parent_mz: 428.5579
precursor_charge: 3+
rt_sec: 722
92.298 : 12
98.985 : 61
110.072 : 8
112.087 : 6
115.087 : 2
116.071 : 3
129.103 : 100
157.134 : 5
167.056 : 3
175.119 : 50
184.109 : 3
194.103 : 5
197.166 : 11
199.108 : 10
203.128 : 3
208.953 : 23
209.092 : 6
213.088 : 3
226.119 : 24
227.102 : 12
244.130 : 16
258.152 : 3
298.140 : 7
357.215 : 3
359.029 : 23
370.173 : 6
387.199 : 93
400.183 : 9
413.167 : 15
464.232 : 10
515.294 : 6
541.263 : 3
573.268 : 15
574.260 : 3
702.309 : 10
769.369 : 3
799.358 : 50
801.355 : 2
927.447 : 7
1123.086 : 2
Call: KIDKPEADPDR
Posterior probability: 0.70
Not ruled out: KDIKPEADPDR (0.30)
Observed mass: 1282.652 Da
Marked peaks, assuming the first: 112.09 -> imm. R-NH3, 175.12 -> y1, 194.10 -> y3++, 199.11 -> internal PE-CO, 209.09 -> internal PE-H2O, 213.09 -> internal DP, 227.10 -> internal PE, 244.13 -> internal DK, 298.14 -> internal PEA, 357.22 -> b3, 370.17 -> y3-NH3, 387.20 -> y3, 400.18 -> y7++, 413.17 -> internal PEAD, 464.23 -> y8++, 573.27 -> y5, 702.31 -> y6, 799.36 -> y7, 927.45 -> y8

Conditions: The digestion used trypsin. Which fragmentation method? HCD.